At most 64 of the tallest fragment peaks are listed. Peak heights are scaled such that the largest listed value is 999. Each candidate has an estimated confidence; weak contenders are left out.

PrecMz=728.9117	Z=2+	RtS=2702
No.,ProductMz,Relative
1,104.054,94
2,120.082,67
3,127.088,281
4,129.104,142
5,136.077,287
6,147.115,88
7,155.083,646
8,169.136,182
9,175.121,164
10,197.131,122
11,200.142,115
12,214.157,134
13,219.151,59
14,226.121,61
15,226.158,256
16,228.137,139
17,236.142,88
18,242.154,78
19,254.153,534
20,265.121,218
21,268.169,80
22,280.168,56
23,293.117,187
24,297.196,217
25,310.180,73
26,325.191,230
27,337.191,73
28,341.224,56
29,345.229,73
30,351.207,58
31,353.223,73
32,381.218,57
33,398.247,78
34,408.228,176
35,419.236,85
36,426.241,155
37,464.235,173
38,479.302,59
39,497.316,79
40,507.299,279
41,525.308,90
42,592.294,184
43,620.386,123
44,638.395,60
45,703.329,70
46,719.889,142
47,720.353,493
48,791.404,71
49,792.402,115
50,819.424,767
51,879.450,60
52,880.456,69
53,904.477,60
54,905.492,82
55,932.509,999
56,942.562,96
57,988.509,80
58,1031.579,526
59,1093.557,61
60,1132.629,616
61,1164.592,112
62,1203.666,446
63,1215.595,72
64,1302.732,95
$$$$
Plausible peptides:
* GPVATVLVQQGTMR 0.99
Molecular formula: C62H109N19O19S
Mass error: +15.1 ppm
Matched intensity: 74%
Stretches of unproven order: G1-P2, G11-M13
Assignments:
| m/z | ion |
|---|---|
| 932.51 | y(8) |
| 819.42 | y(7) |
| 155.08 | b(2) |
| 1132.63 | y(10) |
| 254.15 | b(3) |
| 1031.58 | y(9) |
| 720.35 | y(6) |
| 1203.67 | y(11) |
| 127.09 | a(2) |
| 507.30 | b(6)-H2O |
| 226.16 | a(3) |
| 325.19 | b(4) |
| 297.20 | a(4) |
| 592.29 | y(5) |
| 169.14 | int. PV-CO |
| 408.23 | b(5)-H2O |
| 464.24 | y(4) |
| 175.12 | y(1) |
| 426.24 | b(5) |
| 228.14 | int. VQ |
| 620.39 | b(7)-H2O |
| 197.13 | int. PV |
| 200.14 | int. VQ-CO |
| 1302.73 | y(12) |
| 104.05 | Imm-M |
| 525.31 | b(6) |
| 236.14 | b(3)-H2O |
| 268.17 | int. PVA |
| 497.32 | a(6) |
| 398.25 | a(5) |
| 703.33 | y(6)-NH3 |
| 638.40 | b(7) |
| 341.22 | int. LVQ |

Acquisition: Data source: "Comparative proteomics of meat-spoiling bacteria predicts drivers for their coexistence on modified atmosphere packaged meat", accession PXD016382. Sample conditions: material: bacterial cells; medium: meat simulation medium; time: exponential growth phase. Enzyme: trypsin. Instrument used: Q Exactive HF-X. Fragmentation used: HCD.